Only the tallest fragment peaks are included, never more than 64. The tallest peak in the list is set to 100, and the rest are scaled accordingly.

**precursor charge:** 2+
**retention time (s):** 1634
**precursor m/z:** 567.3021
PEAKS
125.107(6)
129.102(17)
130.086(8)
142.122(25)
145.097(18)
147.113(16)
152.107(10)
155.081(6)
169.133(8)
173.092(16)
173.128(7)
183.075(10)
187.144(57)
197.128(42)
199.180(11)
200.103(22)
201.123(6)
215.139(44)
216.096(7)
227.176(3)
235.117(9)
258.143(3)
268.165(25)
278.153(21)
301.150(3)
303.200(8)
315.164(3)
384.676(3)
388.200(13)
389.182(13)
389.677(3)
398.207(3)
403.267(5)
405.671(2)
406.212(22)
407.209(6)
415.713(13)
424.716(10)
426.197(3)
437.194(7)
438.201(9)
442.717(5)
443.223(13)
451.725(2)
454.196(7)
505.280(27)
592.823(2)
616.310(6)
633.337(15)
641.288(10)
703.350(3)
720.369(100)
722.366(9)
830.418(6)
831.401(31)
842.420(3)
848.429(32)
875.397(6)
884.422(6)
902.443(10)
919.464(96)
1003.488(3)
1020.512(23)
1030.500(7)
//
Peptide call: LTAQSQVQMK
Posterior probability: 99%
Other candidates: nothing close
Molecular formula: C47H84N14O16S
Calculated mass: 1132.5910 Da
Precursor error: -1.2 ppm
Matched intensity: 79%
From protein: Menin (MEN1, O00255)
Position in protein: 579-588
Species: Homo sapiens
Ions assigned:
* 720.369 = y6+
* 919.464 = y8+
* 187.144 = a2+
* 215.139 = b2+
* 197.128 = b2-H2O+
* 848.429 = y7+
* 831.401 = y7-NH3+
* 505.280 = y4+
* 268.165 = b3-H2O+
* 1020.512 = y9+
* 200.103 = internal-AQ
* 406.212 = y3+
* 278.153 = y2+
* 145.097 = internal-TA-CO
* 129.102 = y1-H2O+
* 147.113 = y1+
* 173.092 = internal-TA
* 633.337 = y5+
* 443.223 = internal-QSQV
* 388.200 = y3-H2O+
* 389.182 = y3-NH3+
* 415.713 = y7-H2O++
* 424.716 = y7++
* 902.443 = y8-NH3+
* 130.086 = y1-NH3+
* 216.096 = internal-QS
* 616.310 = y5-NH3+
* 830.418 = y7-H2O+
* 155.081 = internal-TA-H2O
* 1003.488 = y9-NH3+
* 301.150 = internal-TAQ
* 315.164 = internal-SQV
* 703.350 = y6-NH3+
* 451.725 = y8-NH3++

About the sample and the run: The origin of the sample is Homo sapiens. Ions fragmented via HCD.